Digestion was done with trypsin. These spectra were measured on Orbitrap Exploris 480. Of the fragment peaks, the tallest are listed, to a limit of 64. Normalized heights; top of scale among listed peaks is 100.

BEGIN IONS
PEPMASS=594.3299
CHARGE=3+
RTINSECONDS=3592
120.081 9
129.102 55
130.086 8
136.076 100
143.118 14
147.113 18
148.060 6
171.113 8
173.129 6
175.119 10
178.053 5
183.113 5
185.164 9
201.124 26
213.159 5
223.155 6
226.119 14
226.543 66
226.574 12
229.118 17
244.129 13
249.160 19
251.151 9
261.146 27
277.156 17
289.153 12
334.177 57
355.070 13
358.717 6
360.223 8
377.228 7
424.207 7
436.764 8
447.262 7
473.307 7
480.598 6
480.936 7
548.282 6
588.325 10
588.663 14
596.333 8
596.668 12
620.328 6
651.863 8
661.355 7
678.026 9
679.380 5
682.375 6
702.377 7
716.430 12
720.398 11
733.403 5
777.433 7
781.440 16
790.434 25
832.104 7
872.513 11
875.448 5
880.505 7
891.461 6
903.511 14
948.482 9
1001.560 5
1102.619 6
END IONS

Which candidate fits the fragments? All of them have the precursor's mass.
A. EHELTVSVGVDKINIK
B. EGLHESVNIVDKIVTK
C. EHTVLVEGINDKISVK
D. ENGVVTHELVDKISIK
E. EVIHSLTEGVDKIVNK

EVIHSLTEGVDKIVNK, listed as E. Match counts for b and y ions: 1 for A, 1 for B, 3 for C, 1 for D and 13 for E.

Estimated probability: 99%
Peak assignments: y1 147.113; y3 360.223; y4 473.307; y6 716.430; y6^2 358.717; y8 872.513; y8^2 436.764; y9 1001.560; y10 1102.619; y12^2 651.863; y13^2 720.398; y13^3 480.598; b2 229.118; b6 679.380; y1-H2O 129.102; y1-NH3 130.086; y2-NH3 244.129; b5-H2O 548.282; b6-H2O 661.355; b8-H2O 891.461; b9-H2O 948.482; b13-H2O^2 702.377; a2 201.124; parent-H2O^3 588.325; parent-NH3^3 588.663; y13^3 M+1 480.936